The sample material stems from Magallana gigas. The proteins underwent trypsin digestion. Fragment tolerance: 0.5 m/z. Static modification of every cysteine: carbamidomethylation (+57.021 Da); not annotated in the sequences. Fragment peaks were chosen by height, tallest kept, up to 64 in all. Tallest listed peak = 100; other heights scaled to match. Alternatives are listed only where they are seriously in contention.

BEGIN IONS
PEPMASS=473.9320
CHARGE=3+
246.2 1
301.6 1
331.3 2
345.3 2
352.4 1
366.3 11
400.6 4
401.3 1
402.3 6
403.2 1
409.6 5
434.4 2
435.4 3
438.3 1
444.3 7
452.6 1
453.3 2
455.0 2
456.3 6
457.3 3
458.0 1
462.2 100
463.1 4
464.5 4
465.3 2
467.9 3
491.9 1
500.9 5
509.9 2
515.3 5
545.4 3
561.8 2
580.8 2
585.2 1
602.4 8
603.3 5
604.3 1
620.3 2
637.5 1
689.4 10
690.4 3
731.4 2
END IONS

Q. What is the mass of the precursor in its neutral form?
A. The expression (m/z − 1.00728) × 3 evaluates to 1418.774 Da.

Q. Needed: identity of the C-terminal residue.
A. Residue: lysine (K).

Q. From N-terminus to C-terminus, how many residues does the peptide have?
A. The peptide is 14 residues long.

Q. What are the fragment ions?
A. {"y4+": 402.3, "y5+": 515.3, "y6+": 602.4, "y7+": 689.4, "y7++": 345.3, "b5+": 456.3, "b7+": 731.4, "b7++": 366.3, "b9++": 453.3, "b11++": 545.4, "y4+ isotope": 403.2, "y7+ isotope": 690.4}

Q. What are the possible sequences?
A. TPIGSFQSSLAALK
Certainty: 99%
Alternative assignments: none